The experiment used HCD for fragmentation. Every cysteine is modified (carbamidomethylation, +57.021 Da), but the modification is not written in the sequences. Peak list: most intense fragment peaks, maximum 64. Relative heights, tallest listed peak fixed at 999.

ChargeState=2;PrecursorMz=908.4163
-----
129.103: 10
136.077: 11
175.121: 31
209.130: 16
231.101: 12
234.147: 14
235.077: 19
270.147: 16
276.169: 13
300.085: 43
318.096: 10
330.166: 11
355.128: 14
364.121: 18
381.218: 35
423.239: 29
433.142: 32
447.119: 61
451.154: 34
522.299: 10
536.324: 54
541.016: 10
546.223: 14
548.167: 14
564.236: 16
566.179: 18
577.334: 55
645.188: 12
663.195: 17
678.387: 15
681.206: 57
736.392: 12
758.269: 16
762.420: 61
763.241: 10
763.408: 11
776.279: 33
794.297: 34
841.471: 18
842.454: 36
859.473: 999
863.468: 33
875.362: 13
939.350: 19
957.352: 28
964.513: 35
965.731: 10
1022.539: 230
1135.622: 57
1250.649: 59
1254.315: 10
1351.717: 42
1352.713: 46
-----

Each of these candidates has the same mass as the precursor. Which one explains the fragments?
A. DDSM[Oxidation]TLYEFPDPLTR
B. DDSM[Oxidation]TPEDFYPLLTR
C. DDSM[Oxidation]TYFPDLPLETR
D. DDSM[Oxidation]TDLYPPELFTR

DDSM[Oxidation]TDLYPPELFTR, labeled D.

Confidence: confident
Ion assignments:
136.077 → imm(Y)
175.121 → y1
235.077 → internal SM[Oxidation]
276.169 → y2
300.085 → b3-H2O
318.096 → b3
330.166 → internal TDL
364.121 → internal M[Oxidation]TD
423.239 → y3
447.119 → b4-H2O
451.154 → internal DSM[Oxidation]T
536.324 → y4
548.167 → b5-H2O
566.179 → b5
663.195 → b6-H2O
681.206 → b6
762.420 → y6
776.279 → b7-H2O
794.297 → b7
841.471 → y7-H2O
842.454 → y7-NH3
859.473 → y7
939.350 → b8-H2O
957.352 → b8
1022.539 → y8
1135.622 → y9
1250.649 → y10